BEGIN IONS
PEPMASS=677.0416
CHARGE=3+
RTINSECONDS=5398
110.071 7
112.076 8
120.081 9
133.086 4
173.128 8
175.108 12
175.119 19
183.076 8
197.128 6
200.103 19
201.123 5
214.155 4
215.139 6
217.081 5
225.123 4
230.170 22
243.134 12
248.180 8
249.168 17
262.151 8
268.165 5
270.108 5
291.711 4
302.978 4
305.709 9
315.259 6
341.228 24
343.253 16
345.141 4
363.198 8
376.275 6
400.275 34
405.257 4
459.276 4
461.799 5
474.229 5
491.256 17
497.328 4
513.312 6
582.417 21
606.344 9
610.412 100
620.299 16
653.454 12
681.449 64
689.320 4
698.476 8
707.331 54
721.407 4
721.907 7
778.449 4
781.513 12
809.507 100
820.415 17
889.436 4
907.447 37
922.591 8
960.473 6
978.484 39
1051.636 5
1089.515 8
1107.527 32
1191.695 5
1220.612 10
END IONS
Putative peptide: [TMT6plex]-LGPLAQIEASLSEQTSR
Posterior probability: 0.99
Molecular formula: C84[13C]4H150N23[15N]O30
Theoretical neutral mass: 2028.1054 Da
Error: -1.2 ppm
Share of listed intensity explained: 80%
Cleavages seen: 16 of 16
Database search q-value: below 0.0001
From protein: Coiled-coil domain containing 13 (CCDC13, F7CSR9)
Position in protein: 500-516
Species: Equus caballus
Neutral mass: 2028.103 Da
Residues the ladder does not order: none
Ions assigned: 175.119 (y1), 262.151 (y2), 363.198 (y3), 491.256 (y4), 620.299 (y5), 707.331 (y6), 820.415 (y7), 907.447 (y8), 978.484 (y9), 1107.527 (y10), 1220.612 (y11), 343.253 (b1), 400.275 (b2), 497.328 (b3), 610.412 (b4), 681.449 (b5), 809.507 (b6), 922.591 (b7), 1051.636 (b8), 474.229 (y4-NH3), 689.320 (y6-H2O), 889.436 (y8-H2O), 960.473 (y9-H2O), 1089.515 (y10-H2O), 1191.695 (b10-H2O), 315.259 (a1), 582.417 (a4), 653.454 (a5), 781.513 (a6), 173.128 (SL-CO internal), 200.103 (AQ internal), 201.123 (SL internal), 215.139 (IE-CO internal), 217.081 (SE internal), 225.123 (IE-H2O internal), 243.134 (IE internal), 268.165 (GPL internal), 345.141 (SEQ internal), 230.170 (intact tag)

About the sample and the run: This sample is of Equus caballus origin. Snap-frozen gluteal muscle in RIPA buffer; FASP trypsin digest; C18 desalting; TMT10 labelling, pooled; OFFGEL fractionation into 12 fractions; EASY-nLC 1200 C18 nano-LC; Q Exactive HF-X, top 20 HCD. Sample conditions: strain: Warmblood; material: gluteus medius muscle; mixed groups: myofibrillar myopathy and control horses in one TMT10 set; extract: RIPA buffer protein extract, tryptic peptides. Proteins were digested with trypsin.